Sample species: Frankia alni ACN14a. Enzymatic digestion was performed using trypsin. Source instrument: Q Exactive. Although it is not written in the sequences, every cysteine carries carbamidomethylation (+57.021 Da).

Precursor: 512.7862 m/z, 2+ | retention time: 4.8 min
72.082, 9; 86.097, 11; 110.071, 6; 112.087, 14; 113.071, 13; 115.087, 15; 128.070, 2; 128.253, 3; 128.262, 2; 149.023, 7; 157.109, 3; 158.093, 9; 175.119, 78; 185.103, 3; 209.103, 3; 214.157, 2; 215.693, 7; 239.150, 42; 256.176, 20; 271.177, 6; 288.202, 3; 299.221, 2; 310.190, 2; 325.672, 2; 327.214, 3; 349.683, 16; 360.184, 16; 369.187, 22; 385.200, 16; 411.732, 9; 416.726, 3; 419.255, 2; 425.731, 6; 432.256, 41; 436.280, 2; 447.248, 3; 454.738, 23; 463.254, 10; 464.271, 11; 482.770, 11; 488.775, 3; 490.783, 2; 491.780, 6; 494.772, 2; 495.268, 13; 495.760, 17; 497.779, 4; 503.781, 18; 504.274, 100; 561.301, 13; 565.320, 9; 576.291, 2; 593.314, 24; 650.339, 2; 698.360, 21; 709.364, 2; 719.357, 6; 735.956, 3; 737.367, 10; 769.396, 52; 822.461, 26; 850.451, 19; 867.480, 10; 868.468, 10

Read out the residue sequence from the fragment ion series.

The 2+ precursor at m/z 512.7862 corresponds to a neutral mass of 1023.558 Da.

y ladder from the C-terminus, baseline water + proton = 19.018:
y1 175.119: +156.101 = R
y2 288.202: +113.083 = L/I
y4 432.256: +144.054 = a gap consistent with G + S
y5 561.301: +129.045 = E
y6 698.360: +137.059 = H
y7 769.396: +71.036 = A
Taking the last y ion from MH+ leaves 255.17 = a gap consistent with R + V

The b series goes from the N-terminus, and its starting value is a proton (1.007):
b2 256.176: +255.169 = a gap consistent with R + V
b3 327.214: +71.038 = A
b4 464.271: +137.057 = H
b5 593.314: +129.043 = E
b6 650.339: +57.025 = G
b7 737.367: +87.028 = S
b8 850.451: +113.084 = L/I
From the last b ion to the whole peptide (MH+, less water): 156.10 = R

The steps fix [255.169]AHEGSLR, where a mass stands for residues that they leave open. Each L may be isoleucine.

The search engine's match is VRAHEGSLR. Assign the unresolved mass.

255.169 Da is VR, whose residues add up to 255.170.
Whole peptide: calculated 1023.557 Da, measured 1023.558.

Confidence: 99%
Identified fragments: y1 at 175.12, y2 at 288.20, y4 at 432.26, y5 at 561.30, y6 at 698.36, y6++ at 349.68, y7 at 769.40, y7++ at 385.20, y8++ at 463.25, b2 at 256.18, b3 at 327.21, b4 at 464.27, b5 at 593.31, b6 at 650.34, b6++ at 325.67, b7 at 737.37, b7++ at 369.19, b8 at 850.45, b8++ at 425.73, y1-H2O at 157.11, y1-NH3 at 158.09, y2-NH3 at 271.18, y8-NH3++ at 454.74, b2-NH3 at 239.15, b3-NH3 at 310.19, b4-NH3 at 447.25, b5-NH3 at 576.29, b7-H2O at 719.36, b7-H2O++ at 360.18, b8-H2O++ at 416.73, a3 at 299.22, a4 at 436.28, a5 at 565.32, a8 at 822.46, prec-H2O++ at 503.78, prec-NH3++ at 504.27, internal AH at 209.10, immonium V at 72.08, immonium L/I at 86.10, immonium H at 110.07, immonium R-NH3 at 112.09